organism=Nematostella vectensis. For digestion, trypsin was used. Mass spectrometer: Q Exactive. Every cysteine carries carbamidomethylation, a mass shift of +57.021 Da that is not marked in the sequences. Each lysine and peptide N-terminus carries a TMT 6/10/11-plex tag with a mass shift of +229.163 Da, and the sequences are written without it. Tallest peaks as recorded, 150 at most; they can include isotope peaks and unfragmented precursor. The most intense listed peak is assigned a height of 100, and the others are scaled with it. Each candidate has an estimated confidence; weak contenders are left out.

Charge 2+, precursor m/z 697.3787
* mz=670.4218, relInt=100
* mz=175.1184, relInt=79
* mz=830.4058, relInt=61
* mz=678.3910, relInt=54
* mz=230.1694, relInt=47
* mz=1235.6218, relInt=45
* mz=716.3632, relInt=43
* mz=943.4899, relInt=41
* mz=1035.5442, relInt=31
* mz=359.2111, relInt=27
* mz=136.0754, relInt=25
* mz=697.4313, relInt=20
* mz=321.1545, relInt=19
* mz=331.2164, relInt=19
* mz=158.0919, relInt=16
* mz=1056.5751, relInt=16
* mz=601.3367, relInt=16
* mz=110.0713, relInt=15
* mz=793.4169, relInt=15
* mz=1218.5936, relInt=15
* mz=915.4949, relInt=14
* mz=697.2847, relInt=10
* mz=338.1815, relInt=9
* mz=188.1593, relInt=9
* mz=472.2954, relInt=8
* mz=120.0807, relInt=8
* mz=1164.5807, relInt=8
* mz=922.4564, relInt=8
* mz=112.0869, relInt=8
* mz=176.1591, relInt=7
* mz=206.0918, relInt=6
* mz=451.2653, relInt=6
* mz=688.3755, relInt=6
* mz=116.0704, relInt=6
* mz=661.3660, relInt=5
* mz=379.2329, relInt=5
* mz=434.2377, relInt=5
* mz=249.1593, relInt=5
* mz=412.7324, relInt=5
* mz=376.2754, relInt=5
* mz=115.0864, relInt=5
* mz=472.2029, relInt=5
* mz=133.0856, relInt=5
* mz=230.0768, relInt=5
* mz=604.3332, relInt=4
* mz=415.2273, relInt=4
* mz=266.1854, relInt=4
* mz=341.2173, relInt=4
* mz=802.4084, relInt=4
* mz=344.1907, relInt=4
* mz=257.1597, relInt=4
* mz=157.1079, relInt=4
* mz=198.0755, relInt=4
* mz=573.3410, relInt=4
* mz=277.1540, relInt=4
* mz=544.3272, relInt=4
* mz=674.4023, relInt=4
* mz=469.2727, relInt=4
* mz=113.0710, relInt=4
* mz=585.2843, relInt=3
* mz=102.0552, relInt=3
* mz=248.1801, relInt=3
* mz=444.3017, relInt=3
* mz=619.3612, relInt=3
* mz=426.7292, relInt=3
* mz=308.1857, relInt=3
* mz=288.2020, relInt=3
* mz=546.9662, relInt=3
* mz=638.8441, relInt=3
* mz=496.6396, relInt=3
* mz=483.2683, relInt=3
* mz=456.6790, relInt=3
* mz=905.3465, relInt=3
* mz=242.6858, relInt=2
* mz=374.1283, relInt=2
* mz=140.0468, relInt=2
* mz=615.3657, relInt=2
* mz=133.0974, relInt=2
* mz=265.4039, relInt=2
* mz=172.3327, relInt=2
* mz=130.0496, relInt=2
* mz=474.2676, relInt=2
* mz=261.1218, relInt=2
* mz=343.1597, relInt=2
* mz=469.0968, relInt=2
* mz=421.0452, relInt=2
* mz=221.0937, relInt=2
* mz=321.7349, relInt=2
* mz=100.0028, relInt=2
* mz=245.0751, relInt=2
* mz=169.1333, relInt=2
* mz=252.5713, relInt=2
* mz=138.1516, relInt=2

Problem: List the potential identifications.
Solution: ELEDNLLYR
Chance of being right: 0.99

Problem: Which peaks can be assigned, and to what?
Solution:
- imm E, 102.0552
- imm R-17, 112.0869
- imm Y, 136.0754
- y(1)-18, 157.1079
- y(1)-17, 158.0919
- y(1), 175.1184
- internal-DN, 230.0768
- intact tag, 230.1694
- internal-ED, 245.0751
- internal-LY-28, 249.1593
- internal-LY, 277.1540
- y(2)-17, 321.1545
- a(1), 331.2164
- y(2), 338.1815
- internal-NLL, 341.2173
- internal-DNL, 343.1597
- b(1), 359.2111
- y(3)-17, 434.2377
- a(2), 444.3017
- y(3), 451.2653
- internal-LEDN, 472.2029
- b(2), 472.2954
- a(3), 573.3410
- b(3), 601.3367
- y(5)-17, 661.3660
- y(5), 678.3910
- prec-18^2, 688.3755
- b(4), 716.3632
- y(6), 793.4169
- a(5), 802.4084
- b(5), 830.4058
- a(6), 915.4949
- y(7), 922.4564
- b(6), 943.4899
- y(8), 1035.5442
- b(7), 1056.5751

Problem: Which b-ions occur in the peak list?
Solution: b1, b2, b3, b4, b5, b6 and b7.

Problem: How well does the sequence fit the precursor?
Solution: Compared with the calculated m/z (697.3799), the error amounts to -1.7 ppm.